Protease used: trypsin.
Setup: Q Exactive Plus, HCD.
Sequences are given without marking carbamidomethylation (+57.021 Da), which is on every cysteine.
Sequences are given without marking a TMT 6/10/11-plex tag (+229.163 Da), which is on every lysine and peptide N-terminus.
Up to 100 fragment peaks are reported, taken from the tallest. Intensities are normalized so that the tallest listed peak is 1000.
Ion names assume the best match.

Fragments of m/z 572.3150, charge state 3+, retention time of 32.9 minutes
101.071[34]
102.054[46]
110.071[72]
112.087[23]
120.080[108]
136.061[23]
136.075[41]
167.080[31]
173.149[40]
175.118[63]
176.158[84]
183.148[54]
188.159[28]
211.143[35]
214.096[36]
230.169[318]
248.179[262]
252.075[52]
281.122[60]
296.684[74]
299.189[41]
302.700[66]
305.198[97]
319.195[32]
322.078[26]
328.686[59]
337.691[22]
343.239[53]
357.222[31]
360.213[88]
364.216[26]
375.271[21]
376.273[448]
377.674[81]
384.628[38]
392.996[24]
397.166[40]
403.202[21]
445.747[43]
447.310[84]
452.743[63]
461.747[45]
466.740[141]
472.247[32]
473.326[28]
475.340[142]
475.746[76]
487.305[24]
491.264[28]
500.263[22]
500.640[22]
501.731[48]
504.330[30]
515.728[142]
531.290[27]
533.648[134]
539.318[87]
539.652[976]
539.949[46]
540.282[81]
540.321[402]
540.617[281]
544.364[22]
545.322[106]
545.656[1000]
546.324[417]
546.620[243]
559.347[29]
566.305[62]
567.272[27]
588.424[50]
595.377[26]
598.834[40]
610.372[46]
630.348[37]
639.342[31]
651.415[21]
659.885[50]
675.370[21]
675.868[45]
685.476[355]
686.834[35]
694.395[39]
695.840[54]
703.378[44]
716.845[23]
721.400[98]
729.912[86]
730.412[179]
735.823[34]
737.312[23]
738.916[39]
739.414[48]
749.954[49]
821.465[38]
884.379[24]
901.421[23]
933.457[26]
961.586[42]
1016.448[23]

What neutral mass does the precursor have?
The value is 1713.923 Da, the product of (m/z − 1.00728) and 3.

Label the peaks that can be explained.
376.273 = y1, 475.340 = y2, 588.424 = y3, 685.476 = y4, 343.239 = y4++, 961.586 = y6, 559.347 = y7++, 659.885 = y9++, 397.166 = b1, 377.674 = b4++, 515.728 = b6++, 500.263 = b3-H3PO4, 737.312 = b4-NH3, 328.686 = b4-H3PO4++, 884.379 = b5-NH3, 466.740 = b6-H3PO4++, 539.652 = p-H3PO4+++, 566.305 = p-H2O+++, 102.054 = immonium E, 112.087 = immonium R-NH3, 120.080 = immonium F, 230.169 = whole tag

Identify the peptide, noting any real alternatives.
S(+79.97)SNRFEPLVK (near certain)

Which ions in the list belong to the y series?
y1, y2, y3, y4, y6, y7 and y9.